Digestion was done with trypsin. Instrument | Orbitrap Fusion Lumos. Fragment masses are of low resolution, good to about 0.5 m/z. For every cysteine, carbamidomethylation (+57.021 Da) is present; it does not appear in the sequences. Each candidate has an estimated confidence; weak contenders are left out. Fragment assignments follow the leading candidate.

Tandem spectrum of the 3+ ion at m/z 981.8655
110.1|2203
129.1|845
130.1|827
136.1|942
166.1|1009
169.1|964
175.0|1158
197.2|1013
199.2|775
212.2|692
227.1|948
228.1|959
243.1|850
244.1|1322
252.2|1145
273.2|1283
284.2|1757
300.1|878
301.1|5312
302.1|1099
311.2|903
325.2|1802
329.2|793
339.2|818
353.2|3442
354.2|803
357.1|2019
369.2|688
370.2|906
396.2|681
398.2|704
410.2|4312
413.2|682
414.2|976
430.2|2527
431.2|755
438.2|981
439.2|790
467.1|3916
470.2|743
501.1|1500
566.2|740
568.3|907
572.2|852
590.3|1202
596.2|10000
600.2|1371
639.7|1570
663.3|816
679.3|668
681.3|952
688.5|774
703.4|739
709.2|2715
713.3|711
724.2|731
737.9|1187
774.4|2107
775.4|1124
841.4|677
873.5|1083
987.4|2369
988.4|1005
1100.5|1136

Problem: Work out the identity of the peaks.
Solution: {"175.0": "y1", "252.2": "y4(2+)", "590.3": "y5", "703.4": "y6", "774.4": "y7", "873.5": "y8", "987.4": "y9", "1100.5": "y10", "301.1": "b2", "430.2": "b3", "501.1": "b4", "600.2": "b5", "713.3": "b6", "357.1": "b6(2+)", "841.4": "b7", "688.5": "b12(2+)", "737.9": "b13(2+)", "398.2": "y3-H2O", "273.2": "a2", "572.2": "y5-H2O or a5", "639.7": "b11(2+) or y17(3+)", "110.1": "immonium H", "431.2": "b3 M+1", "775.4": "y7 M+1", "988.4": "y9 M+1"}

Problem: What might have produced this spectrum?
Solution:
#1 YHEAVLQSVHNPVLQQLNVAISSLQR, probability 99%

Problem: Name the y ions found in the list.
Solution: y1, y4, y5, y6, y7, y8, y9 and y10.

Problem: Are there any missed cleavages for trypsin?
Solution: No missed sites.

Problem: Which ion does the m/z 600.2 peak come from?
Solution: m/z 600.2 = b5; the first 5 residues (YHEAV), charge 1+.